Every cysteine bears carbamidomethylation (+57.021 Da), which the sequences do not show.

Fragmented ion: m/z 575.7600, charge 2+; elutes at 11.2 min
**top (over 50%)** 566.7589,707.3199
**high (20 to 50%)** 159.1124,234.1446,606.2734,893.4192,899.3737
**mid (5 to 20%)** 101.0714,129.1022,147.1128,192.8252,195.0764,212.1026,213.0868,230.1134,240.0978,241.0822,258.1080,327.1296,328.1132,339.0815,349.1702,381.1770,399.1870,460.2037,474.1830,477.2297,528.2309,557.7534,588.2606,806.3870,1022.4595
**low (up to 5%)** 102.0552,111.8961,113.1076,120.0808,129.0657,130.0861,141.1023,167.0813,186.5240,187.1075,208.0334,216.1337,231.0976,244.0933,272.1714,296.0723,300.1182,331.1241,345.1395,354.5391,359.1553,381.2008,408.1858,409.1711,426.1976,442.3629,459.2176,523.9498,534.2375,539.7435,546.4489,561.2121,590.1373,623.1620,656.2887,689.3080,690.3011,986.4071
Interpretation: QESVTEQDSK
Assignment confidence: fairly confident
PTMs: none
Theoretical neutral mass: 1149.5150 Da
Order taken from the database: none
Fragment ions:
101.0714 a1
102.0552 immonium E
129.1022 y1-H2O
130.0861 y1-NH3
147.1128 y1
159.1124 internal-SV-CO
187.1075 internal-SV
213.0868 internal-TE-H2O
216.1337 y2-H2O
230.1134 a2
231.0976 internal-TE
234.1446 y2
240.0978 b2-H2O
241.0822 b2-NH3
244.0933 internal-QD
258.1080 b2
327.1296 b3-H2O
328.1132 b3-NH3
331.1241 internal-QDS
345.1395 b3
349.1702 y3
359.1553 internal-TEQ
426.1976 b4-H2O
459.2176 y4-H2O
460.2037 y4-NH3
474.1830 internal-TEQD
477.2297 y4
528.2309 b5-NH3
566.7589 p-H2O(2+)
588.2606 y5-H2O
606.2734 y5
656.2887 b6-H2O
689.3080 y6-H2O
707.3199 y6
806.3870 y7
893.4192 y8
899.3737 b8-H2O
986.4071 b9-H2O
1022.4595 y9

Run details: The specimen is from Homo sapiens. The experiment used HCD for fragmentation.